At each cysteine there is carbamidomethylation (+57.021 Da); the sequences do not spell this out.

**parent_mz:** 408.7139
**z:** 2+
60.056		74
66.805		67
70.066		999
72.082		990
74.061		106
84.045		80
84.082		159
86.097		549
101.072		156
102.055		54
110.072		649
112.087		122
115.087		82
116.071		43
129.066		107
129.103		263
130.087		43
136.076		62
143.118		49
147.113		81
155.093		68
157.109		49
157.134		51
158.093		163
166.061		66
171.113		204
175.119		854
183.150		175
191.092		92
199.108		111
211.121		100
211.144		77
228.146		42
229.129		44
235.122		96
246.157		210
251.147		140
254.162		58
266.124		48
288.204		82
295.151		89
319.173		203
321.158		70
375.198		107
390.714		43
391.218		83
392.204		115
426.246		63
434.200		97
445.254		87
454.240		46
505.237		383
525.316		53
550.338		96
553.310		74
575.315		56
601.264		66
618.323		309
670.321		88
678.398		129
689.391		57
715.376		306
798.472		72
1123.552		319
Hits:
#1 TPLADGSR, 0.99
PTMs: none
Molecular formula: C33H57N11O13
Theoretical neutral mass: 815.4137 Da
Precursor error: -0.6 ppm
Bonds covered: 6 of 7
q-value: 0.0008
Precursor neutral mass: 815.413 Da
Annotated peaks:
  70.07 P immonium
  175.12 y1
  86.10 L/I immonium
  505.24 y5
  618.32 y6
  715.38 y7
  171.11 a2
  319.17 y3
  183.15 int. PL-CO
  158.09 y1-NH3
  112.09 R-NH3 immonium
  199.11 b2
  74.06 a1
  434.20 y4
  211.14 int. PL
  157.11 y1-H2O

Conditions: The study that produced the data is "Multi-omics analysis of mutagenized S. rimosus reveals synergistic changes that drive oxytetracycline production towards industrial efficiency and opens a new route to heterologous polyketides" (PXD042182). The sample was taken from Streptomyces rimosus subsp. rimosus. Sample details: material: cells. Digestion was done with trypsin. These spectra were measured on Q Exactive HF. Peaks come from MaxQuant's processed lists, in which most multiply charged fragments are given as 1+.